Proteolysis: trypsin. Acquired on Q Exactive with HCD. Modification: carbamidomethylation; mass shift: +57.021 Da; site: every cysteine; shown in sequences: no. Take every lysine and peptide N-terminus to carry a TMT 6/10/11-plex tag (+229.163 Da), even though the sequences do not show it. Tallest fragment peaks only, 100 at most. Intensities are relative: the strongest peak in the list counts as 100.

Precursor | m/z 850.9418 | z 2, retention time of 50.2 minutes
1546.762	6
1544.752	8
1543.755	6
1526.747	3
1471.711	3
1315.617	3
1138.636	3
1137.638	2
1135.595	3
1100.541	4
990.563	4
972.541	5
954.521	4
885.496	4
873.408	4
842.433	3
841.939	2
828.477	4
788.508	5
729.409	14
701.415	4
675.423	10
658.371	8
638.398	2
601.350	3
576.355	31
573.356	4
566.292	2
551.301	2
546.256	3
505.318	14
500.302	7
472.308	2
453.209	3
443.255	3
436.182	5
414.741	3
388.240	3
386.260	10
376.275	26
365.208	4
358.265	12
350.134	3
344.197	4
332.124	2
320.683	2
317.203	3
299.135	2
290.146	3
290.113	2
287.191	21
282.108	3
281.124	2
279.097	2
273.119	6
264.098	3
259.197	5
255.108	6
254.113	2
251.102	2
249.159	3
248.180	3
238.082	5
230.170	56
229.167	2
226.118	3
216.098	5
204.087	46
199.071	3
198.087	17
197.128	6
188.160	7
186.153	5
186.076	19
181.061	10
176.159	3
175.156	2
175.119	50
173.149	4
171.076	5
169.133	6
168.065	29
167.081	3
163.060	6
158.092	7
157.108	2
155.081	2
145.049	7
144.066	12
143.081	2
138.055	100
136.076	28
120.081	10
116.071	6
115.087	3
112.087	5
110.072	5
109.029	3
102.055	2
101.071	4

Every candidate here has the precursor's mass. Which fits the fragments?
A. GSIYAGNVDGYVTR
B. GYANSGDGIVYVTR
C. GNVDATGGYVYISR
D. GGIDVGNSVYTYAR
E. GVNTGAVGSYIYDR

(E)

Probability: 99%
Ion assignments: 175.119 is y1; 290.146 is y2; 453.209 is y3; 566.292 is y4; 873.408 is y7; 1100.541 is y10; 1315.617 is y12; 287.191 is b1; 386.260 is b2; 500.302 is b3; 601.350 is b4; 658.371 is b5; 729.409 is b6; 828.477 is b7; 885.496 is b8; 1135.595 is b10; 157.108 is y1-H2O; 158.092 is y1-NH3; 273.119 is y2-NH3; 436.182 is y3-NH3; 954.521 is b9-H2O; 259.197 is a1; 358.265 is a2; 472.308 is a3; 573.356 is a4; 701.415 is a6; 841.939 is parent-H2O²⁺; 842.433 is parent-NH3²⁺; 112.087 is Imm-R-NH3; 136.076 is Imm-Y; 230.170 is cleaved tag